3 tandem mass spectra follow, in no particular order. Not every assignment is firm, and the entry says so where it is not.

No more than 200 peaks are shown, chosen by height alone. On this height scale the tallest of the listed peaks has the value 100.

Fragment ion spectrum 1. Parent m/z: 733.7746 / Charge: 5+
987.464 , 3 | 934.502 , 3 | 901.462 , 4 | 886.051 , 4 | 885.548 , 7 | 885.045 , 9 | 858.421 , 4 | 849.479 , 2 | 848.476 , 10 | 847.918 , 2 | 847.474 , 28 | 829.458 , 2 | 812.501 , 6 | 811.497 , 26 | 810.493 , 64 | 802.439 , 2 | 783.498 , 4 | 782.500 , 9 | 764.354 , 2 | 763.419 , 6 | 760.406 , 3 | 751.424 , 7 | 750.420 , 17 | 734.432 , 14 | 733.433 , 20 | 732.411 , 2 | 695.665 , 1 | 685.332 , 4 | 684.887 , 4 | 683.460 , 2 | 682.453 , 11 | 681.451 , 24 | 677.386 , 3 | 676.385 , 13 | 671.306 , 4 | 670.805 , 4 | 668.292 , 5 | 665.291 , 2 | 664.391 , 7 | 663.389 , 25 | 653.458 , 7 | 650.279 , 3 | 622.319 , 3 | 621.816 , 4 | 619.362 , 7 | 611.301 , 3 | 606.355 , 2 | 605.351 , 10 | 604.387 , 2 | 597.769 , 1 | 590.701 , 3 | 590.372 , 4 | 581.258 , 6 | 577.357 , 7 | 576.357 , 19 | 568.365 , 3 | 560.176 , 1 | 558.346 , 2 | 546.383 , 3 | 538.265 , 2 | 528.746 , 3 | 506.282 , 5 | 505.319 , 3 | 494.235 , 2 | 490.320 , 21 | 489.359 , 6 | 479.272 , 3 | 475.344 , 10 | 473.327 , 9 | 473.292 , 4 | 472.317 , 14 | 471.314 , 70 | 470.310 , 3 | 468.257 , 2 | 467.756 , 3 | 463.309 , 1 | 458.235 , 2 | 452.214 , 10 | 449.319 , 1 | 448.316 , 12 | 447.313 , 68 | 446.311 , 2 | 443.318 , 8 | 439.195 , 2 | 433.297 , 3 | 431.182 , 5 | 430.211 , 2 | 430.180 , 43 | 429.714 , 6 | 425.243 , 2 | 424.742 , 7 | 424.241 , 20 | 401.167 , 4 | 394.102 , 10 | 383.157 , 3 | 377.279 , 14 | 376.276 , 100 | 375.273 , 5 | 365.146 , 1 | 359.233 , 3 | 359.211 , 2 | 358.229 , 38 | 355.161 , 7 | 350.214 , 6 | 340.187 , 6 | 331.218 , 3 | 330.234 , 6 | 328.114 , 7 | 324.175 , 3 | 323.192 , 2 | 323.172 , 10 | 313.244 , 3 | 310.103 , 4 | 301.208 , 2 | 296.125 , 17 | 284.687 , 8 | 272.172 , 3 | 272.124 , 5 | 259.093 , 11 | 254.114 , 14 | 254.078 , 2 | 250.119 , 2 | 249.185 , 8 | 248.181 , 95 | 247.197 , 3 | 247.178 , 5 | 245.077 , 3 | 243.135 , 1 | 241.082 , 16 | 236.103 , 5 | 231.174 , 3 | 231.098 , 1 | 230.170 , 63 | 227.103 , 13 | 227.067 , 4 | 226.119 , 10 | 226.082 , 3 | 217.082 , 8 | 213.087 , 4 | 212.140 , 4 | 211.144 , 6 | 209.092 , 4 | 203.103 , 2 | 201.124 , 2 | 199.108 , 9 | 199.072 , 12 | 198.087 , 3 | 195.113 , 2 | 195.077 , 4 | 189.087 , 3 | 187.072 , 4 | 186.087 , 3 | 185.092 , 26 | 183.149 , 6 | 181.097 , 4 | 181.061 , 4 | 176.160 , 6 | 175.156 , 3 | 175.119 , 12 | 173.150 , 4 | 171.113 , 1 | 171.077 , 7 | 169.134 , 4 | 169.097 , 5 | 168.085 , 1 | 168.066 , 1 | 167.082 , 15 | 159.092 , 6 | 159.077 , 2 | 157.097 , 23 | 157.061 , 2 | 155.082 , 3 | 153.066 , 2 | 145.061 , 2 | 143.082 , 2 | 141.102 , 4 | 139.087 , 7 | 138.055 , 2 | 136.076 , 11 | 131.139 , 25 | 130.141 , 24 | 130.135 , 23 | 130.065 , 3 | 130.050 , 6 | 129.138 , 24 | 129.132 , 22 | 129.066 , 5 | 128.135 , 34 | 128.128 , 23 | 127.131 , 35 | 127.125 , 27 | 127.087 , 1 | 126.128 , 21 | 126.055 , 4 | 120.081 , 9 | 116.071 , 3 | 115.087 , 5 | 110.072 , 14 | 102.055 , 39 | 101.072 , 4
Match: not identified

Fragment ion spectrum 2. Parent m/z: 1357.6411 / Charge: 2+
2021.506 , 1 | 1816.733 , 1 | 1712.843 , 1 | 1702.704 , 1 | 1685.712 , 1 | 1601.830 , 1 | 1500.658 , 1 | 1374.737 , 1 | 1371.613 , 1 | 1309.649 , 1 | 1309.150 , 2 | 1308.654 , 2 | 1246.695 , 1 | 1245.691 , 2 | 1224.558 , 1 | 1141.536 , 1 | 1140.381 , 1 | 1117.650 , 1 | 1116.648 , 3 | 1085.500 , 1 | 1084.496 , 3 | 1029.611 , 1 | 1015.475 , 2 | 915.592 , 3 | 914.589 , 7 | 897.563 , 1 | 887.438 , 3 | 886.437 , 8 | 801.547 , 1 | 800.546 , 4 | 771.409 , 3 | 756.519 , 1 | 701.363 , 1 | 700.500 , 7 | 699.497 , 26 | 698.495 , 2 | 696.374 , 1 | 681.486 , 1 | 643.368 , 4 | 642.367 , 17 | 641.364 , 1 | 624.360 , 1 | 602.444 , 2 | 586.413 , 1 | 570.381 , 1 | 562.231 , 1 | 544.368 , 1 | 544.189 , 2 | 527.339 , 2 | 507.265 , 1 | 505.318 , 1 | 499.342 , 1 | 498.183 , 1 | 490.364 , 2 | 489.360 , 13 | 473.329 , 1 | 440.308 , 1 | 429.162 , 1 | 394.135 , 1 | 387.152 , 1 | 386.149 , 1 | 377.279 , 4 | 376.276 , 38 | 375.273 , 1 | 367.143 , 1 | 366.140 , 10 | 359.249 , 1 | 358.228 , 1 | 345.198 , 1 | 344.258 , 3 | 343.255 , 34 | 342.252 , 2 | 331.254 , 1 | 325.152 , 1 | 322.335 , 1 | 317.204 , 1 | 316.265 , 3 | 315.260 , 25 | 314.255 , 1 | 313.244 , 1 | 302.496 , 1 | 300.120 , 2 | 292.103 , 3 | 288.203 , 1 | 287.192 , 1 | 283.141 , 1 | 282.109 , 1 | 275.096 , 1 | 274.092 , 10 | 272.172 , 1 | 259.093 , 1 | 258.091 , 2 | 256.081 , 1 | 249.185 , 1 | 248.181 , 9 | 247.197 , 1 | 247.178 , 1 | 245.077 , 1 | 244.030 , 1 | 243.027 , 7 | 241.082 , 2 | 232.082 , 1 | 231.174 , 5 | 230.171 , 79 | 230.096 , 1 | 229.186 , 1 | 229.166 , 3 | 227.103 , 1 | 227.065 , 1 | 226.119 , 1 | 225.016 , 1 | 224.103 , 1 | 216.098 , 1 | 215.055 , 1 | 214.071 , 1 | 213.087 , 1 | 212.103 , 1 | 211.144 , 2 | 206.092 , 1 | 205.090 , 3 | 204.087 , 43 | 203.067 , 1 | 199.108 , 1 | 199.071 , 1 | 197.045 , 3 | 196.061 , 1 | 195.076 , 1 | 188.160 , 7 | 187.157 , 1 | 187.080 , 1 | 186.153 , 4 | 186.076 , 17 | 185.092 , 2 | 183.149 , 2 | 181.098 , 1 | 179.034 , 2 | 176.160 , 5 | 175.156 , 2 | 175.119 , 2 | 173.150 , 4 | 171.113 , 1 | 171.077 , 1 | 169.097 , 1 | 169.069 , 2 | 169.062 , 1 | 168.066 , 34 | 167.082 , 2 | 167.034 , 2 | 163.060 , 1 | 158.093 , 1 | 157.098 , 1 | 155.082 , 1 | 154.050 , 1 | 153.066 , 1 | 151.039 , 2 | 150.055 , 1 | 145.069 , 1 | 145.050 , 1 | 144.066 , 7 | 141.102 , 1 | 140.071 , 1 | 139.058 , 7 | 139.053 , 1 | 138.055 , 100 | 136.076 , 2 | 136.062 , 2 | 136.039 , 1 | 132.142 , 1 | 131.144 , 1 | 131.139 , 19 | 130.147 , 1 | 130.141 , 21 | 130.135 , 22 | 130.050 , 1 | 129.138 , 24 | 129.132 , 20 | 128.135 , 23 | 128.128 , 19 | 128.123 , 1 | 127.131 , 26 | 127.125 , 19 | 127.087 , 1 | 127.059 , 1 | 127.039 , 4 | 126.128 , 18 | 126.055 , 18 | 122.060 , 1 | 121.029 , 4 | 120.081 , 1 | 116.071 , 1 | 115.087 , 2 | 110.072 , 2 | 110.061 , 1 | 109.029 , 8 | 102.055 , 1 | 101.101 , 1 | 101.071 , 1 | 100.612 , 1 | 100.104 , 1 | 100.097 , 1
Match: [+229.1629]-LPSDEDES[+79.9663]GTEESDNTPLLK[+229.1629]
Match probability: 0.75
Competing matches: [+229.1629]-LPSDEDESGT[+79.9663]EESDNTPLLK[+229.1629] (confidence 0.20)
Localization is not certain.
What each peak is under the best match: imm E 102.06 | tag reporter 126.13 | tag reporter 127.13 | tag reporter 127.13 | tag reporter 128.12 | tag reporter 128.13 | tag reporter 128.14 | tag reporter 129.13 | tag reporter 129.14 | tag reporter 130.14 | tag reporter 130.14 | tag reporter 130.15 | tag reporter 131.14 | tag reporter 131.14 | tag reporter 13C 132.14 | cleaved tag 230.17 | cleaved tag 13C 231.17 | int. PSD-H2O 282.11 | int. PSD 300.12 | a1 315.26 | a1 13C 316.27 | b1 343.26 | b1 13C 344.26 | y1-NH3 359.25 | y1 376.28 | y1 13C 377.28 | int. PSDE 429.16 | b2 440.31 | y2 489.36 | y2 13C 490.36 | a3 499.34 | b3 527.34 | int. PSDED 544.19 | y3 602.44 | b4-H2O 624.36 | b4 642.37 | b4 13C 643.37 | y4-H2O 681.49 | y4 699.50 | y4 13C 700.50 | b5 771.41 | y5 800.55 | y5 13C 801.55 | b6 886.44 | b6 13C 887.44 | y6-NH3 897.56 | y6 914.59 | y6 13C 915.59 | b7 1015.48 | y7 1029.61 | b8-H3PO4 1084.50 | b8-H3PO4 13C 1085.50 | y8 1116.65 | y8 13C 1117.65 | y9 1245.69 | y9 13C 1246.70 | precursor-H3PO4++ 1308.65 | precursor-H3PO4++ 13C 1309.15 | precursor-H3PO4++ 13C2 1309.65 | b11-H3PO4 1371.61 | y10 1374.74 | b12-H3PO4 1500.66 | y13-H3PO4 1601.83 | b14-H3PO4 1702.70

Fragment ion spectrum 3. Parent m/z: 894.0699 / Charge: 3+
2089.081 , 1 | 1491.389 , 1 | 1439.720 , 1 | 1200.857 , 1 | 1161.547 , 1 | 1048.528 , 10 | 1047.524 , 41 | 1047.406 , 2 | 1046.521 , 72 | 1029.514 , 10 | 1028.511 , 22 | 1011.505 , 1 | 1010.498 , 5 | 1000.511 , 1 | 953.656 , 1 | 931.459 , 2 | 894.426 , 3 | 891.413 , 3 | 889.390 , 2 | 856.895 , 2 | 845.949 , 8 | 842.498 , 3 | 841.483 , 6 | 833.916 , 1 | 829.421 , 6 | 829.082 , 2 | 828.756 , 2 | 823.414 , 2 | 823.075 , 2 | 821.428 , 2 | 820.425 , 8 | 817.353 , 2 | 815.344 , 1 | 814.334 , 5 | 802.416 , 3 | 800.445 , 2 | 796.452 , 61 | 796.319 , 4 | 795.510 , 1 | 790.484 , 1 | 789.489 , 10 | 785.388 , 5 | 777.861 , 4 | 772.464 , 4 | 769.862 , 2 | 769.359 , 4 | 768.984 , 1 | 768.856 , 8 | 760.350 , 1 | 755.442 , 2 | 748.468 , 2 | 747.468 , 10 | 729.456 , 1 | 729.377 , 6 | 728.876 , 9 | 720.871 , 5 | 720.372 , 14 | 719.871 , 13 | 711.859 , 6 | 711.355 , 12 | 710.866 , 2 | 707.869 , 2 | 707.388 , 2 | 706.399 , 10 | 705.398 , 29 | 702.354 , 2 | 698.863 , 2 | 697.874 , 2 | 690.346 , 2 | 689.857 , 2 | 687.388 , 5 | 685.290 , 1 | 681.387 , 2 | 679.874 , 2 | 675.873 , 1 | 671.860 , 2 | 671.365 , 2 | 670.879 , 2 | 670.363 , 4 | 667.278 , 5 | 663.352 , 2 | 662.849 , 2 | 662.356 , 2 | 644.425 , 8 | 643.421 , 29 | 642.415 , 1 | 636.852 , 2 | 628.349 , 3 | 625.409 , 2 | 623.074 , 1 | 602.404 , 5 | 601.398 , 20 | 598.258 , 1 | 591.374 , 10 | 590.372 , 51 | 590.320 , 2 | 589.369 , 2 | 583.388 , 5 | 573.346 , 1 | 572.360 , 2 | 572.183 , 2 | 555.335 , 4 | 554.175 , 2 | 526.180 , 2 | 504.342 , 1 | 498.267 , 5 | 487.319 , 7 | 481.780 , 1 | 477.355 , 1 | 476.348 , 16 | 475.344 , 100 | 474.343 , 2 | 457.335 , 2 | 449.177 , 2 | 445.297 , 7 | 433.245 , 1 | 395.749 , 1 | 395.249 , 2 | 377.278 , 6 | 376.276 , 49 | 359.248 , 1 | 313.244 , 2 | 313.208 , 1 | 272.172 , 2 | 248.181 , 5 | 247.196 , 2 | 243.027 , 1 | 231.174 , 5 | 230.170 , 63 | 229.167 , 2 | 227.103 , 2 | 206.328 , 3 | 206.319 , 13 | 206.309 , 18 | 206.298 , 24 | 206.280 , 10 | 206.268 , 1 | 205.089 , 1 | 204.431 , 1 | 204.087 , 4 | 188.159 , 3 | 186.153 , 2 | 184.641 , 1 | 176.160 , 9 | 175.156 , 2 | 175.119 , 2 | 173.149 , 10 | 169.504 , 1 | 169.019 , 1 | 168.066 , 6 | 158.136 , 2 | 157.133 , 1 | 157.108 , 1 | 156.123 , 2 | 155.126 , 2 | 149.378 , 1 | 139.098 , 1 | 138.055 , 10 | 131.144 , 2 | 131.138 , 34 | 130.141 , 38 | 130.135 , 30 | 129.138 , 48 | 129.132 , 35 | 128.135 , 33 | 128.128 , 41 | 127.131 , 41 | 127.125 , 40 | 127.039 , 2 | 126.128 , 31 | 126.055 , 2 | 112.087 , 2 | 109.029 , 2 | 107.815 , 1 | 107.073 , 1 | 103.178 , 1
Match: [+229.1629]-TRRES[+79.9663]RQES[+79.9663]DPEDDDVK[+229.1629]
Match probability: 0.98
Competing matches: none in contention
What each peak is: imm R-NH3 112.09 | tag reporter 126.13 | tag reporter 127.13 | tag reporter 127.13 | tag reporter 128.13 | tag reporter 128.14 | tag reporter 129.13 | tag reporter 129.14 | tag reporter 130.14 | tag reporter 130.14 | tag reporter 131.14 | tag reporter 131.14 | int. PE 227.10 | cleaved tag 230.17 | cleaved tag 13C 231.17 | b3-H2O++ 313.21 | y1-NH3 359.25 | y1 376.28 | y1 13C 377.28 | y2-H2O 457.34 | y2 475.34 | y2 13C 476.35 | y2 13C2 477.36 | b2 487.32 | int. PEDDD 572.18 | y3-H2O 572.36 | y3-NH3 573.35 | y3 590.37 | y3 13C 591.37 | b3-H2O 625.41 | b3 643.42 | b3 13C 644.43 | y4-H2O 687.39 | y4 705.40 | y4 13C 706.40 | b4-NH3 755.44 | b10-H3PO4++ 768.86 | b10-H3PO4++ 13C 769.36 | b10-H3PO4++ 13C2 769.86 | b4 772.46 | y5-H2O 802.42 | y5 820.43 | y5 13C 821.43 | b5-H3PO4 841.48 | b5-H3PO4 13C 842.50 | y6-H2O 931.46 | y7-H2O 1028.51 | y7-H2O 13C 1029.51 | y7 1046.52 | y7 13C 1047.52 | y7 13C2 1048.53 | y8 1161.55

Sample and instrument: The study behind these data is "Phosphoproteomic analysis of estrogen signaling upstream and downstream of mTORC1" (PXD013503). Origin (species): Homo sapiens. Mass spectrometer used: Q Exactive.